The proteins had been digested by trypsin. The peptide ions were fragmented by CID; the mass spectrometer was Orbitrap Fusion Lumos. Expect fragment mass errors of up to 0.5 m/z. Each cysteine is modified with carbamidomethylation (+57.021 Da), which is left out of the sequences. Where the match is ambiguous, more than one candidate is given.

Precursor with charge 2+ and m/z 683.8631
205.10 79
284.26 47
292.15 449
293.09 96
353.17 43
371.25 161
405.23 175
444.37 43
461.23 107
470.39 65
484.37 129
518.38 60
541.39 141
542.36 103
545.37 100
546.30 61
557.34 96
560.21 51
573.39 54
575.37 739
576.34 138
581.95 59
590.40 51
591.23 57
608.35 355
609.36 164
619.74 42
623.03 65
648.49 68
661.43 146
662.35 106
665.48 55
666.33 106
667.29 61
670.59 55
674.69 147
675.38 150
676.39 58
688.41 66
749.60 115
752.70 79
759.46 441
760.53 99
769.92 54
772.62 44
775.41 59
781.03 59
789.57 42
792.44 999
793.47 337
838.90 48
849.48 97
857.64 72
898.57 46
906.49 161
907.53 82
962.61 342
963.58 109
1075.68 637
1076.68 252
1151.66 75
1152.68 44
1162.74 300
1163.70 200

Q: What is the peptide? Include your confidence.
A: SKNMFALGLLSW - 99%

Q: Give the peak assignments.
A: 205.10 [y1]; 292.15 [y2]; 405.23 [y3]; 444.37 [b4-NH3]; 461.23 [b4]; 518.38 [y4]; 557.34 [y5-H2O]; 575.37 [y5]; 576.34 [y5 isotope]; 590.40 [b5-H2O]; 591.23 [b5-NH3]; 608.35 [b5]; 609.36 [b5 isotope]; 661.43 [b6-H2O]; 688.41 [y6]; 759.46 [y7]; 760.53 [y7 isotope]; 775.41 [b7-NH3]; 792.44 [b7]; 793.47 [b7 isotope]; 849.48 [b8]; 906.49 [y8]; 907.53 [y8 isotope]; 962.61 [b9]; 963.58 [b9 isotope]; 1075.68 [b10]; 1076.68 [b10 isotope]; 1151.66 [y10]; 1152.68 [y10 isotope]; 1162.74 [b11]; 1163.70 [b11 isotope]

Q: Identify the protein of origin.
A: 2-oxoglutarate oxidoreductase, alpha subunit (H641_09260, U1GA51), residues 167 to 178 (shared; other genes: 1).

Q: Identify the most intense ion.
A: m/z 792.44 is labelled b7, which refers to the first 7 residues (SKNMFAL), charge 1+.

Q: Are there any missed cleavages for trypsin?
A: It contains 1, located after K2.